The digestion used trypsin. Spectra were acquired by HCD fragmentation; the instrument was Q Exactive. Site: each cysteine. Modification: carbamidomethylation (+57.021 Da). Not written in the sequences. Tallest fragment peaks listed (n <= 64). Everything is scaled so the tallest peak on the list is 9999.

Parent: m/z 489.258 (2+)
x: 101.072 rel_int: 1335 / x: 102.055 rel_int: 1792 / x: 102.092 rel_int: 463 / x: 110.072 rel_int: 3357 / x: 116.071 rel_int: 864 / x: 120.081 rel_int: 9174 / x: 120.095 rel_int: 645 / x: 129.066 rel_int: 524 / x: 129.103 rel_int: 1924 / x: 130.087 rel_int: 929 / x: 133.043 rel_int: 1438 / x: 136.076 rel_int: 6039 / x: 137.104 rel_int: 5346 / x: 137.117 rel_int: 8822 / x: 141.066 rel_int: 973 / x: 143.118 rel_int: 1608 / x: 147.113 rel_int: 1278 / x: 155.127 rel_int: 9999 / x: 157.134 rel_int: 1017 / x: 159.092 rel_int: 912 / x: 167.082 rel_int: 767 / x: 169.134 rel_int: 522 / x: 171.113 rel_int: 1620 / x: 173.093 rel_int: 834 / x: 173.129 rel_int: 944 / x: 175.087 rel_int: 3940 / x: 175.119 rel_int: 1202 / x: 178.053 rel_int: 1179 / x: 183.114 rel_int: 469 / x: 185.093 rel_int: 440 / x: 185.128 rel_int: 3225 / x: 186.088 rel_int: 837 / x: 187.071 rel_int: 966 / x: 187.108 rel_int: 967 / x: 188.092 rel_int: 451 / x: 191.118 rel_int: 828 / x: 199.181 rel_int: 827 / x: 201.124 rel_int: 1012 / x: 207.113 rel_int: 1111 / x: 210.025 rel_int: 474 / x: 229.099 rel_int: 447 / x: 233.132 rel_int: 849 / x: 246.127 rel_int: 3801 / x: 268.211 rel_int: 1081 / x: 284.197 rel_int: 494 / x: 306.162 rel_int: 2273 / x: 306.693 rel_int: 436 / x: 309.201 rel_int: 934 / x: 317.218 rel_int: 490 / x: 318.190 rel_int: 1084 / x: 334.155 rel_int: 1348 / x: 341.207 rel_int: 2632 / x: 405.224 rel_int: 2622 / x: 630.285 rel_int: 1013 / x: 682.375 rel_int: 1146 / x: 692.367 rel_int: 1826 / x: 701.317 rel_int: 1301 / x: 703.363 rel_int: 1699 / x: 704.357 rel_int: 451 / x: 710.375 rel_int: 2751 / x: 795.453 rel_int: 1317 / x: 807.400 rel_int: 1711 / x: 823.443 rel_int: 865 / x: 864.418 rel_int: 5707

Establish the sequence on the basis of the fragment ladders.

Taking the precursor at m/z 489.258 with its charge of 2+, we get a neutral mass of 976.501 Da.

In the y series, reading runs from the C-terminus and begins at water plus a proton (19.018):
y1 155.127: +136.109 = K(+8.01)
y2 318.190: +163.063 = Y
y3 405.224: +87.034 = S
y ion 692.367: +287.143 = a gap that fits M + R, or T + W (order open)
y ion 807.400: +115.033 = D
y ion 864.418: +57.018 = G
Difference between MH+ and the last y ion: 113.09 = L/I

From these steps alone: LGD[287.143 Da]SYK(+8). I and L are not distinguished.

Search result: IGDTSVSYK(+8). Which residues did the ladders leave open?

The gap of 287.143 is TSV, calculated 287.148.
Whole peptide: calculated 976.496 Da, measured 976.501.

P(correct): 99%
Matched peaks: 136.076 -> imm Y | 137.117 -> y1-H2O+ | 143.118 -> a2+ | 155.127 -> y1+ | 171.113 -> b2+ | 318.190 -> y2+ | 405.224 -> y3+ | 692.367 -> y6+ | 807.400 -> y7+ | 864.418 -> y8+